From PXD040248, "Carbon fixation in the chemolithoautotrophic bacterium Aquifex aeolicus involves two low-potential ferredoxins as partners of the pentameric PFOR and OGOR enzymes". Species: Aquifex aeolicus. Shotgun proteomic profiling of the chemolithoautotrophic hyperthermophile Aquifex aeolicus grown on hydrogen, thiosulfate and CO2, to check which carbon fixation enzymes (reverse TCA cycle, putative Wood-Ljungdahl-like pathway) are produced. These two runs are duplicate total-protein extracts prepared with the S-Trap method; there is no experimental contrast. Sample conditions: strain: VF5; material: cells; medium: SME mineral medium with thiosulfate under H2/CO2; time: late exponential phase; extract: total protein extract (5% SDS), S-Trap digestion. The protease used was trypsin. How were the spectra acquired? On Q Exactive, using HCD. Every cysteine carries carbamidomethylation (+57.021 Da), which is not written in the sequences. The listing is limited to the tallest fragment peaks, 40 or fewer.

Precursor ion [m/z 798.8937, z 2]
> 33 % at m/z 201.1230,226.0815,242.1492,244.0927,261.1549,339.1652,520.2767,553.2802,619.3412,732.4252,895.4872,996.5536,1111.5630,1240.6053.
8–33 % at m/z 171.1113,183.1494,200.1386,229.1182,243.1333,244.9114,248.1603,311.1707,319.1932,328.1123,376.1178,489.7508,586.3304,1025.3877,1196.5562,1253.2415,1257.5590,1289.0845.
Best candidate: ENLEDTYLVSNATK
Confidence: 99%
Mods: none | Elemental formula: C68H109N17O27 | Monoisotopic mass: 1595.7679 Da | Precursor mass error: +3.1 ppm | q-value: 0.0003 | From protein: Methyltransferase regulatory domain-containing protein (aq_1085, O67177) | Residues: 374-387 | Species: Aquifex aeolicus | Cleavage: one end was not made by the enzyme
Ions assigned: 244.0927 = b2+, 520.2767 = y5+, 619.3412 = y6+, 1111.5630 = y10+, 226.0815 = b2-H2O+, 732.4252 = y7+, 895.4872 = y8+, 1240.6053 = y11+, 339.1652 = b3-H2O+, 248.1603 = y2+, 243.1333 = internal-LE